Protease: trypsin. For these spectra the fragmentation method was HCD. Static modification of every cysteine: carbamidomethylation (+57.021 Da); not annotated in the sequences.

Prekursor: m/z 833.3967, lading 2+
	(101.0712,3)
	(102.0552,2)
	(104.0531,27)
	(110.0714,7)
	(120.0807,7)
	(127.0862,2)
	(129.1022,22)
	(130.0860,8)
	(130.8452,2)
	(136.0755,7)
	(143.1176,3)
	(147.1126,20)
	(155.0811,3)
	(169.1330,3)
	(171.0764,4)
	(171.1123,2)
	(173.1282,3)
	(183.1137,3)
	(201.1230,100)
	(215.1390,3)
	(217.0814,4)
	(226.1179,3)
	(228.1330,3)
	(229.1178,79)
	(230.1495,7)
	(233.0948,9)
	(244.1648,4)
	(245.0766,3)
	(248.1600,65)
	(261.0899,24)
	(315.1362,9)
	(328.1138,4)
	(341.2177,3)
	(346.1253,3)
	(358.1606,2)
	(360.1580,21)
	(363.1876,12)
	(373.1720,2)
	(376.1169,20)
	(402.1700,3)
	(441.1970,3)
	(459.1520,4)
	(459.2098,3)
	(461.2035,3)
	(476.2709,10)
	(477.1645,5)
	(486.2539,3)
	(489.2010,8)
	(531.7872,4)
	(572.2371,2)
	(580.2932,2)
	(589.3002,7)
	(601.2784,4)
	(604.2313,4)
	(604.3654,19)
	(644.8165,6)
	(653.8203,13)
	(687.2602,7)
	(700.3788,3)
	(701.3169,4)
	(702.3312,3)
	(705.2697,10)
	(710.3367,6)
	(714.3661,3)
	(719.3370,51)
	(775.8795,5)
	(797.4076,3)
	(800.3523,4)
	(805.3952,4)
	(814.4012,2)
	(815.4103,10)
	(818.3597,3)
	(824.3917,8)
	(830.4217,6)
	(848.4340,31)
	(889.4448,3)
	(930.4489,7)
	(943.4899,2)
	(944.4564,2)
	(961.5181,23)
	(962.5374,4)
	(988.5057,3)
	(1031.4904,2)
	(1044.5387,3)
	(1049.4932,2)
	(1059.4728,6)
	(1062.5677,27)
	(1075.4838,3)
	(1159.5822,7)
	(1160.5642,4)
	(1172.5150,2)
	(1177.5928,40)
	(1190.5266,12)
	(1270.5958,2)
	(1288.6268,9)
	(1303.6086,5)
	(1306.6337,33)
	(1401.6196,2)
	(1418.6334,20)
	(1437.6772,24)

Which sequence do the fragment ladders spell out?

Neutral precursor mass: 1664.779 Da, from m/z 833.3967 at charge 2+.

y series from the C-terminal end, starting value H2O + H+ (19.018):
y1 147.1126: +128.0948 = K
y2 248.1600: +101.0474 = T
y3 363.1876: +115.0276 = D
y4 476.2709: +113.0833 = L/I
y5 604.3654: +128.0945 = K
y7 848.4340: +244.0686 = perhaps D + E, or M(+15.99) + P (order unknown)
y8 961.5181: +113.0841 = L/I
y9 1062.5677: +101.0496 = T
y10 1177.5928: +115.0251 = D
y11 1306.6337: +129.0409 = E
y12 1437.6772: +131.0435 = M
What is left from the last y ion to MH+: 228.11 = perhaps D + L/I, or E + V, or M + P (order unknown)

b ladder (N-terminus first), start = proton (1.007):
b2 229.1178: +228.1105 = perhaps D + L/I, or E + V, or M + P (order unknown)
b3 360.1580: +131.0402 = M
b4 489.2010: +129.0430 = E
b5 604.2313: +115.0303 = D
b6 705.2697: +101.0384 = T
b7 818.3597: +113.0900 = L/I
b(n) 1190.5266: +372.1669 = possibly W + W
b(n) 1303.6086: +113.0820 = L/I
b(n) 1418.6334: +115.0248 = D
From the last b ion to the whole peptide (MH+, less water): 229.14 = perhaps K + T (order unknown)

So far the sequence reads [228.1105 Da]MEDTL[244.0686 Da]KLDTK, with masses in place of the unread parts. L stands for leucine or isoleucine, which have the same mass.

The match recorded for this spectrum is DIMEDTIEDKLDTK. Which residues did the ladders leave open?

DI weighs 228.111, for the gap of 228.1105.
ED weighs 244.070, for the gap of 244.0686.
Its calculated mass is 1664.781 Da, and the precursor gives 1664.779.

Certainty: confident
Fragment ions:
* 102.06 = E immonium
* 104.05 = M immonium
* 129.10 = y1-H2O
* 130.09 = y1-NH3
* 147.11 = y1
* 201.12 = a2
* 215.14 = internal TI
* 217.08 = internal DT
* 229.12 = b2
* 230.15 = y2-H2O
* 233.09 = internal ME-CO
* 245.08 = internal ED
* 248.16 = y2
* 261.09 = internal ME
* 328.11 = internal EDT-H2O
* 346.13 = internal EDT
* 358.16 = internal IED
* 360.16 = b3
* 363.19 = y3
* 373.17 = internal EDK
* 376.12 = internal MED
* 459.21 = internal EDTI
* 461.20 = a4
* 476.27 = y4
* 477.16 = internal MEDT
* 486.25 = internal IEDK
* 489.20 = b4
* 531.79 = y9++
* 580.29 = y10-H2O++
* 589.30 = y10++
* 604.23 = b5
* 604.37 = y5
* 644.82 = y11-H2O++
* 653.82 = y11++
* 687.26 = b6-H2O
* 705.27 = b6
* 710.34 = y12-H2O++
* 719.34 = y12++
* 775.88 = y13++
* 800.35 = b7-H2O
* 818.36 = b7
* 824.39 = precursor-H2O++
* 830.42 = y7-H2O
* 848.43 = y7
* 961.52 = y8
* 1062.57 = y9
* 1159.58 = y10-H2O
* 1160.56 = y10-NH3
* 1172.52 = b10-H2O
* 1177.59 = y10
* 1190.53 = b10
* 1288.63 = y11-H2O
* 1303.61 = b11
* 1306.63 = y11
* 1418.63 = b12
* 1437.68 = y12